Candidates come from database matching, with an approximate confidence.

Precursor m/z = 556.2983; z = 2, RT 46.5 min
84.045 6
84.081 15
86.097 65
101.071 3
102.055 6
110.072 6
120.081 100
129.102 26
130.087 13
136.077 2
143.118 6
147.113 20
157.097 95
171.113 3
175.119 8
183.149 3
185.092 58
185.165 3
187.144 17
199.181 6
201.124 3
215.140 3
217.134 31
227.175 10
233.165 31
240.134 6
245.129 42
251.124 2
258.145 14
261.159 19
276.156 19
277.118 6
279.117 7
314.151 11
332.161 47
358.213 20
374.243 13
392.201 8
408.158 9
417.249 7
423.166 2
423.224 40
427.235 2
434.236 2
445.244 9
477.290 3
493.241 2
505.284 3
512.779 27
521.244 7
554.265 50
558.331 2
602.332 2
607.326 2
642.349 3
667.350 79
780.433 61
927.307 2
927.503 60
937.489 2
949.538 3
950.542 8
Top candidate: SPFIIMFEK [0.99]
Mods: none | Chemical formula: C54H82N10O13S | Calculated monoisotopic mass: 1110.5784 Da | Precursor error: +3.3 ppm | Explained intensity: 92% | Neutral mass: 1110.582 Da
Matched peaks: y1 147.113, y2 276.156, y3 423.224, y4 554.265, y5 667.350, y6 780.433, y7 927.503, y8++ 512.779, b2 185.092, b3 332.161, b4 445.244, b5 558.331, y1-H2O 129.102, y1-NH3 130.087, y2-H2O 258.145, b3-H2O 314.151, b4-H2O 427.235, a2 157.097, a4 417.249, internal II-CO 199.181, internal PF-CO 217.134, internal II 227.175, internal FI-CO 233.165, internal PF 245.129, internal MF-CO 251.124, internal FI 261.159, internal FE 277.118, internal MF 279.117, internal PFI 358.213, internal FII 374.243, internal IMF 392.201, internal MFE 408.158, internal FIIM 505.284, internal IMFE 521.244, imm. E-H2O 84.045, imm. K-NH3 84.081, imm. L/I 86.097, imm. E 102.055, imm. F 120.081

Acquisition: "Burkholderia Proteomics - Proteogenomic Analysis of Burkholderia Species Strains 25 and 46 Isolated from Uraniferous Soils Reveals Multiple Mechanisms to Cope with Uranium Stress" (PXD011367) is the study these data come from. Sample species: Burkholderia sp. H5.7(2011). Enzyme used for proteolysis: trypsin. Data were collected on Q Exactive.